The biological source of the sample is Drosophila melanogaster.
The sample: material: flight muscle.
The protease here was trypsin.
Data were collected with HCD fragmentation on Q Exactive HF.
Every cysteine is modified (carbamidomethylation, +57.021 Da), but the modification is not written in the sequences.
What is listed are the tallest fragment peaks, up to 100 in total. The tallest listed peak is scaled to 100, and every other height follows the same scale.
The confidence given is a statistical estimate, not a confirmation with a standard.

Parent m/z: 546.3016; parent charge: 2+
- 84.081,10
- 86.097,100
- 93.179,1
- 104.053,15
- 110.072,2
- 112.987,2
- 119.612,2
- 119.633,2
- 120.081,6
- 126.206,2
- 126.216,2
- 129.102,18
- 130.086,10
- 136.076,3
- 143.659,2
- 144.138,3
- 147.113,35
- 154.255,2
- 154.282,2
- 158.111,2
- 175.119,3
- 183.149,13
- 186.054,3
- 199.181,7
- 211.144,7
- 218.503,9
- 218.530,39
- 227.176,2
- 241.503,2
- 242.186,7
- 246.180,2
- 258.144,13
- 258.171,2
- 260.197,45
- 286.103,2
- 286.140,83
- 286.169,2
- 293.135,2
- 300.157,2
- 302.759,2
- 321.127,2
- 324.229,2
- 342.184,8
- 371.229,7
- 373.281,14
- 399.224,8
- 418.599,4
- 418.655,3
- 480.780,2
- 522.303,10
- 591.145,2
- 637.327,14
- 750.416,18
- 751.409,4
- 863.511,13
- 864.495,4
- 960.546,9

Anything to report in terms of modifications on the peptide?
Negative.

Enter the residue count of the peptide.
Its length is 9 residues.

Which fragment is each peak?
{"175.12": "y1 +R", "522.30": "y4 +FSI", "637.33": "y5 +D", "750.42": "y6 +I", "960.55": "y8 +PL", "480.78": "y8^2", "342.18": "b3 +MPL", "324.23": "int PLI", "86.10": "Imm-L/I", "104.05": "Imm-M", "120.08": "Imm-F"}

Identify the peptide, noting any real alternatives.
* MPLIDFSIR (0.99)

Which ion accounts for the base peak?
The annotation at m/z 86.097 is Imm-L/I, which stands for the immonium ion of leucine or isoleucine.

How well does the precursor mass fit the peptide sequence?
+3.8 ppm, based on a calculated m/z of 546.2995.

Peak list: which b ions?
b3.